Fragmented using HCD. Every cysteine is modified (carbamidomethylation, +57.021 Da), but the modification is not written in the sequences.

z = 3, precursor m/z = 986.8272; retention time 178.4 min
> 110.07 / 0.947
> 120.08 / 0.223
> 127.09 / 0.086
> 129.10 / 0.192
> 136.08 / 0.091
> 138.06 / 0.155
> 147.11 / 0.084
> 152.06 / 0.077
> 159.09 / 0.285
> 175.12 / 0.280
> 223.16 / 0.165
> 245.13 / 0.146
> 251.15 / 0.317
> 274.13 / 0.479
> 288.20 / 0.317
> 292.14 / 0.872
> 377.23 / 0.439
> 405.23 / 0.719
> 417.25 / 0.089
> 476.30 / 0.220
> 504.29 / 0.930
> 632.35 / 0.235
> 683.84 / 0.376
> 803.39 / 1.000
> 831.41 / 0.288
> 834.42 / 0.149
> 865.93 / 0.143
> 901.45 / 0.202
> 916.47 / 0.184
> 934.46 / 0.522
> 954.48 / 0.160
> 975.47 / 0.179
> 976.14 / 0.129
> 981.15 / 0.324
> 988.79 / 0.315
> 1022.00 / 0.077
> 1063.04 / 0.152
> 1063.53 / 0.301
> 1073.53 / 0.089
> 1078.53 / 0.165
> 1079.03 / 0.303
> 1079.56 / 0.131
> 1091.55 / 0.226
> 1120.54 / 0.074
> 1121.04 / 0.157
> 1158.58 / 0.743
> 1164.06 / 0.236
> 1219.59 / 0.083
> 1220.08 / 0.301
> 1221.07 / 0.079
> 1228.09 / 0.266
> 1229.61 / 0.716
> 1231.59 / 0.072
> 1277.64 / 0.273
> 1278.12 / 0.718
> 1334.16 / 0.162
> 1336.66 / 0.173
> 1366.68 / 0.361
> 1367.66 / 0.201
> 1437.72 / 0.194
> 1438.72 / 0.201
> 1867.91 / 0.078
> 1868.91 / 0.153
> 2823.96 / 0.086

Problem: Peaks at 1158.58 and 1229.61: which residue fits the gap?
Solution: The distance between the peaks is 71.03, which fits the residue mass of alanine (A), 71.04.

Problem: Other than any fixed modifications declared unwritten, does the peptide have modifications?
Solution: Yes, it has deamidation on Q26.

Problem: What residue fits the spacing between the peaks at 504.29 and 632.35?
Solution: The interval measures 128.06 and matches glutamine (Q), residue mass 128.06.

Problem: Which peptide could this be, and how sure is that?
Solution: GPHLVQSDGTVPFWAHAGNAIPSSDQ[Deamidated]IR - 0.99

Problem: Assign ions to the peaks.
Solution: 175.12 -> y1, 288.20 -> y2, 417.25 -> y3, 803.39 -> y7, 916.47 -> y8, 1158.58 -> y11, 1229.61 -> y12, 1366.68 -> y13, 683.84 -> y13^2+, 1437.72 -> y14, 1867.91 -> y17, 934.46 -> y17^2+, 1063.04 -> y20^2+, 1120.54 -> y21^2+, 1164.06 -> y22^2+, 1228.09 -> y23^2+, 1334.16 -> y25^2+, 292.14 -> b3, 405.23 -> b4, 504.29 -> b5, 632.35 -> b6, 834.42 -> b8, 1091.55 -> b11, 1022.00 -> b20^2+, 1078.53 -> b21^2+, 1219.59 -> y23-17^2+, 274.13 -> b3-18, 1073.53 -> b11-18, 127.09 -> a2, 377.23 -> a4, 476.30 -> a5, 981.15 -> precursor-17^3+, 223.16 -> internal HL-28, 245.13 -> internal PF, 251.15 -> internal HL, 110.07 -> imm. H, 120.08 -> imm. F, 159.09 -> imm. W, 1063.53 -> y20^2+ iso1, 1079.03 -> b21^2+ iso1, 1121.04 -> y21^2+ iso1, 1438.72 -> y14 iso1, 1868.91 -> y17 iso1

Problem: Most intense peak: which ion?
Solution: The peak at m/z 803.39 is the ion y7, which here means the last 7 residues (PSSDQIR), charge 1+.

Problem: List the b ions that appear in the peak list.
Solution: b3, b4, b5, b6, b8, b11, b20 and b21.

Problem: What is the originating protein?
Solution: Protein ERGIC-53 (LMAN1, P49257), residues 54 to 81.

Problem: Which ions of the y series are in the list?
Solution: y1, y2, y3, y7, y8, y11, y12, y13, y14, y17, y20, y21, y22, y23 and y25.